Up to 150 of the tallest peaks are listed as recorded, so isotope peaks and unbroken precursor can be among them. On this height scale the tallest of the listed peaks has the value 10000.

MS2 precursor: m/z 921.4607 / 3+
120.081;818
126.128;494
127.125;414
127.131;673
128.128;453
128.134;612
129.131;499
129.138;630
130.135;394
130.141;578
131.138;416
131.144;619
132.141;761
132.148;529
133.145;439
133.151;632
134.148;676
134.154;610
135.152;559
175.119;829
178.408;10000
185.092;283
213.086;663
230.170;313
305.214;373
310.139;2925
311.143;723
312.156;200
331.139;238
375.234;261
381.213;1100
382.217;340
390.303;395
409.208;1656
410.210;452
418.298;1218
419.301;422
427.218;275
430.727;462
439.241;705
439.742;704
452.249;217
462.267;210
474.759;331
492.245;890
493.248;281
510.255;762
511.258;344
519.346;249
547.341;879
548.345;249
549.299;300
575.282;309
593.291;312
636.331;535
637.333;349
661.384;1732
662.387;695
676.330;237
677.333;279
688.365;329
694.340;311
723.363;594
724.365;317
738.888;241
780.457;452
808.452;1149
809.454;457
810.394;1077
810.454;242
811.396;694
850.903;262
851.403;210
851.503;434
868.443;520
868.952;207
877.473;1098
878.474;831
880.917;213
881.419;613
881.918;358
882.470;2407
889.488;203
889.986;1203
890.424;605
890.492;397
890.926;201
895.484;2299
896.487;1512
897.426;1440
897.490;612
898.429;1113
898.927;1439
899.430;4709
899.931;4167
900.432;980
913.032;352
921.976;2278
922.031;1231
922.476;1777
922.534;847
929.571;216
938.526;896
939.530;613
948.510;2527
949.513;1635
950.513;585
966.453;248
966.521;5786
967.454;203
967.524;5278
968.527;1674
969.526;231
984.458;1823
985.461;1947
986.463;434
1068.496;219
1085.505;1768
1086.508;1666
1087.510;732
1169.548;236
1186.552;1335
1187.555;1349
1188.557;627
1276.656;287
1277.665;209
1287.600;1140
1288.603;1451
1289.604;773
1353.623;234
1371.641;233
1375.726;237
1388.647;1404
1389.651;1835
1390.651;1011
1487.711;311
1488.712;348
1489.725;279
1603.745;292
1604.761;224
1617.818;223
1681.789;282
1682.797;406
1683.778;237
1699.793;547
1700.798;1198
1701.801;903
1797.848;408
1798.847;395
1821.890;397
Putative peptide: [TMTpro]-IENFSAPPDVTTTTSSSSSSSSIR, 99%
Mods: a TMTpro tag on the N-terminus | Calculated mass: 2761.3579 Da | Precursor mass error: +0.9 ppm | Share of listed intensity explained: 64% | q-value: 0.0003 | Protein match: Disco-interacting protein 2 homolog B (DIP2B, Q9P265) | Species: Homo sapiens | Neutral mass: 2761.360 Da | Order not fixed by the main ion series: P8-D9, S22-I23
Fragment annotation:
m/z 120.081: immonium F
m/z 126.128: reporter
m/z 127.125: reporter
m/z 127.131: reporter
m/z 128.128: reporter
m/z 128.134: reporter
m/z 129.131: reporter
m/z 129.138: reporter
m/z 130.135: reporter
m/z 130.141: reporter
m/z 131.138: reporter
m/z 131.144: reporter
m/z 132.141: reporter
m/z 132.148: reporter
m/z 133.145: reporter
m/z 133.151: reporter
m/z 134.148: reporter
m/z 134.154: reporter
m/z 135.152: reporter
m/z 175.119: y1
m/z 185.092: int. PD-CO
m/z 213.086: int. PD
m/z 305.214: cleaved tag
m/z 310.139: int. PPD
m/z 311.143: int. PPD 13C
m/z 312.156: int. PDV
m/z 375.234: y3
m/z 390.303: a1
m/z 409.208: int. PPDV
m/z 410.210: int. PPDV 13C
m/z 418.298: b1
m/z 419.301: b1 13C
m/z 462.267: y4
m/z 510.255: int. PPDVT
m/z 511.258: int. PPDVT 13C
m/z 519.346: a2
m/z 547.341: b2
m/z 548.345: b2 13C
m/z 549.299: y5
m/z 636.331: y6
m/z 637.333: y6 13C
m/z 661.384: b3
m/z 662.387: b3 13C
m/z 723.363: y7
m/z 724.365: y7 13C
m/z 780.457: a4
m/z 808.452: b4
m/z 809.454: b4 13C
m/z 810.394: y8
m/z 810.454: b4 13C2
m/z 811.396: y8 13C
m/z 877.473: b5-H2O
m/z 878.474: b5-H2O 13C
m/z 895.484: b5
m/z 896.487: b5 13C
m/z 897.426: y9
m/z 897.490: b5 13C2
m/z 898.429: y9 13C
m/z 898.927: y18++
m/z 938.526: a6
m/z 939.530: a6 13C
m/z 948.510: b6-H2O
m/z 949.513: b6-H2O 13C
m/z 950.513: b6-H2O 13C2
m/z 966.453: y10-H2O
m/z 966.521: b6
m/z 967.454: y10-H2O 13C
m/z 967.524: b6 13C
m/z 968.527: b6 13C2
m/z 969.526: b6 13C3
m/z 984.458: y10
m/z 985.461: y10 13C
m/z 986.463: y10 13C2
m/z 1085.505: y11
m/z 1086.508: y11 13C
m/z 1087.510: y11 13C2
m/z 1186.552: y12
m/z 1187.555: y12 13C
m/z 1188.557: y12 13C2
m/z 1287.600: y13
m/z 1288.603: y13 13C
m/z 1289.604: y13 13C2
m/z 1388.647: y14
m/z 1389.651: y14 13C
m/z 1390.651: y14 13C2
m/z 1487.711: y15
m/z 1488.712: y15 13C
m/z 1489.725: y15 13C2
m/z 1681.789: y17-H2O
m/z 1682.797: y17-H2O 13C
m/z 1699.793: y17

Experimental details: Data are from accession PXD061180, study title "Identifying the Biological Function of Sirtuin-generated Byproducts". The sample was taken from Homo sapiens. Proteins were subjected to digestion with trypsin. Run on Orbitrap Fusion Lumos, fragmented with HCD.